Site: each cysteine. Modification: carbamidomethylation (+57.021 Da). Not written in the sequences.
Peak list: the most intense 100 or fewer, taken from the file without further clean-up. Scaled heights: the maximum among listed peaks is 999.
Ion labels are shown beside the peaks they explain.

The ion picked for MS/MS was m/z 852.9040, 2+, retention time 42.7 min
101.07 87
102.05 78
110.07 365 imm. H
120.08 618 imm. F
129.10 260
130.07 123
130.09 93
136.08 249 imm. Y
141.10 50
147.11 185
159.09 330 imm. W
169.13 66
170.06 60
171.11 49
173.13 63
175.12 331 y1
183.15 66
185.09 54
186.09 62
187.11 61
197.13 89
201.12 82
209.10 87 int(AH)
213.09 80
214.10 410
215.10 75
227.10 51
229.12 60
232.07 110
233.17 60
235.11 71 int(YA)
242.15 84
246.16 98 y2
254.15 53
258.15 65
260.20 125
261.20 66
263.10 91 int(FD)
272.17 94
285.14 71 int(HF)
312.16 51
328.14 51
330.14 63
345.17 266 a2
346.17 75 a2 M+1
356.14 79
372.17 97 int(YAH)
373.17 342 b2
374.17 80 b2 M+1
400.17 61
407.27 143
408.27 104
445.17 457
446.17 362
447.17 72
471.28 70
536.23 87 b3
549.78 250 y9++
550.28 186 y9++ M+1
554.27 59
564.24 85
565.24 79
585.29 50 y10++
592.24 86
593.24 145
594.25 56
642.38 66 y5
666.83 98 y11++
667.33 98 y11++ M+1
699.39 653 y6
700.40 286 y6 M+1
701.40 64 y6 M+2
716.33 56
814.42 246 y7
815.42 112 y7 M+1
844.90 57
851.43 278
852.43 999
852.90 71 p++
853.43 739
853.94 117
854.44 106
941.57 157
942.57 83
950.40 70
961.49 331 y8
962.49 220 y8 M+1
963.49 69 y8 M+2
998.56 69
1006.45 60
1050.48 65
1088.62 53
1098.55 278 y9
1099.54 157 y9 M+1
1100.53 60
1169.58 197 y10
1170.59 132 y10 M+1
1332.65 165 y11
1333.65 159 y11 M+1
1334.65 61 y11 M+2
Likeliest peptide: WWYAHFDGPWIAR
Match probability: 99%
Calculated monoisotopic mass: 1703.7997 Da
Precursor error: -3.7 ppm
Backbone bonds with an ion: 9 of 12
Source protein: Unconventional myosin-VI (MYO6, Q9UM54)
Taxon: Homo sapiens
Measured neutral mass: 1703.793 Da
Order taken from the database: P9-I11

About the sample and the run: Sample species: Homo sapiens. Conditions of this sample: run type: fraction series; strain: MHCC97H; material: cells; health: hepatocellular carcinoma; method: Q Exactive, data-dependent LC-MS/MS. The fragmentation method was HCD.